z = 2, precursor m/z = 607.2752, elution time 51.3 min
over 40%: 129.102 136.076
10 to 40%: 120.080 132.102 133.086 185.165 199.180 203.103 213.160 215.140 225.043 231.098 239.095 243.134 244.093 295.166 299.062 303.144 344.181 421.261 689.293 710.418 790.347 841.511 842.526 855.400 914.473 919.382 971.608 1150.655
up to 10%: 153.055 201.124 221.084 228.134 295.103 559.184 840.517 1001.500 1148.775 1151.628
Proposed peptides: {"TELQGM[Oxidation]NEYL": "99%"}
Calculated monoisotopic mass: 1212.5333 Da | Precursor mass error: +2.1 ppm | Bonds covered: 5 of 9 | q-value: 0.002 | Protein: Chromodomain-helicase-DNA-binding protein 4 (CHD4, Q14839) | Residues: 1268-1277 | Residues whose order the peaks leave open: T1-E2, Q4-N7
Matched peaks:
ion	m/z
y1	132.10
y2	295.17
b2	231.10
b3	344.18
b7	790.35
b8	919.38
a2	203.10
Y immonium	136.08

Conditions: Sampled organism(s): Homo sapiens. Sample conditions: strain: SU-DIPG35; material: cultured cells; health: diffuse intrinsic pontine glioma; medium: tumor stem medium; extract: HLA-A2 peptide pull-down (BB7.2); method: Q Exactive Plus, nanoLC-MS/MS DDA. The samples were not digested with a protease.